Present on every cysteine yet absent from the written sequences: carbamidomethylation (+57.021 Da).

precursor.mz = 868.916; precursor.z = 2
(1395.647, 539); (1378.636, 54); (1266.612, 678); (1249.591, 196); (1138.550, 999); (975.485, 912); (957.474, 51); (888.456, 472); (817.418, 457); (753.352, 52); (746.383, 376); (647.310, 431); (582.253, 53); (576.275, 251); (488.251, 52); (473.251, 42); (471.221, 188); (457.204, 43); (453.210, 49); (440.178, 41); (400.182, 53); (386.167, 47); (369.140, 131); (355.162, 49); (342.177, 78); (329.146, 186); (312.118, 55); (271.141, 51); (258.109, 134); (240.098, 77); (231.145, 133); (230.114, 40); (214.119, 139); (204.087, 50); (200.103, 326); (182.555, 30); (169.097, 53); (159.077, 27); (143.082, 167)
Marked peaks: 1138.550: y(12), 975.485: y(11), 1266.612: y(13), 1395.647: y(14), 888.456: y(10), 817.418: y(9), 647.310: y(7), 746.383: y(8), 200.103: internal AQ, 576.275: y(6), 1249.591: y(13)-NH3, 471.221: b(5), 329.146: internal AQE, 143.082: b(2), 214.119: b(3), 258.109: internal QE, 342.177: b(4), 240.098: internal QE-H2O, 1378.636: y(14)-NH3, 400.182: internal AAQE, 582.253: b(6)-NH3, 753.352: y(15)-H2O^2+, 488.251: y(11)^2+, 271.141: internal AAQ, 957.474: y(11)-H2O, 453.210: b(5)-H2O, 386.167: internal QEQ, 457.204: internal AQEQ, 230.114: internal SAA, 159.077: internal SA
Interpretation: AAAQEQYSAAVARGESAG (0.99)
Mods: none | Matched intensity: 92% | Cleavages seen: 11 of 17 | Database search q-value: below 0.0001 | Protein: Inter-alpha-trypsin inhibitor heavy chain H4 (ITIH4, Q3T052) | Organism: Bos taurus

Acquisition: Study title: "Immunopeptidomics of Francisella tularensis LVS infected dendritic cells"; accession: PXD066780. Sample preparation did not include digestion with a protease. What were the spectra measured on? Q Exactive.